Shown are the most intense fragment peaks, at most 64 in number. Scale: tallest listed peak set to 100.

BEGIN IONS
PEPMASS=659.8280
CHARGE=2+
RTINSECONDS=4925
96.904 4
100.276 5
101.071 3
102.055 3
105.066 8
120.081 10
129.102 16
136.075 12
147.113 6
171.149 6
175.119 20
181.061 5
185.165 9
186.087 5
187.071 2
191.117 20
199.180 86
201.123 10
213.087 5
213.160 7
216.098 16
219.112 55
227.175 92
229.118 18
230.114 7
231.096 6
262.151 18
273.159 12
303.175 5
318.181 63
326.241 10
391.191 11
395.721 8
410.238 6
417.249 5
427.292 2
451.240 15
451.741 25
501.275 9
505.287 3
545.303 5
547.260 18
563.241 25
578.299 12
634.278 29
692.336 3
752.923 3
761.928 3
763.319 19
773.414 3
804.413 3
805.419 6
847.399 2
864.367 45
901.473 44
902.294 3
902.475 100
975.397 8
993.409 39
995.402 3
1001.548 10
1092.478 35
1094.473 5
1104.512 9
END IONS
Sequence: LLVETEAGDESR
Probability: 99%
Monoisotopic mass: 1317.6412 Da | Precursor mass error: +0.2 ppm | Share of listed intensity explained: 47% | Bond coverage: 9 of 11 | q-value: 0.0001 | Observed mass: 1317.641 Da | Order taken from the database: G8-D9
Ions assigned:
227.18,b2
199.18,a2
864.37,y8
993.41,y9
1092.48,y10
634.28,y6
563.24,y5
175.12,y1
763.32,y7
262.15,y2
229.12,int(VE)
391.19,y3
326.24,b3
201.12,int(VE-28)
185.17,int(LV-28)
975.40,y9-18
213.16,int(LV)
231.10,int(ET)
213.09,int(ET-18)
102.06,immonium E

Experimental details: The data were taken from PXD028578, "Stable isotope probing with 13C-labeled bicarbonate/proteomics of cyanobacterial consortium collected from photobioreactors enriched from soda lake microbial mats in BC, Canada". Sample details: organism: cyanobacterial consortium (Candidatus Phormidium alkaliphilum with heterotrophic bacteria); material: cell pellet; treatment: 13C-bicarbonate (2% 13C); setting: stirred photobioreactor, 16:8 h light:dark. Proteolytic enzyme: trypsin. The instrument was Q Exactive, and the fragmentation method was HCD.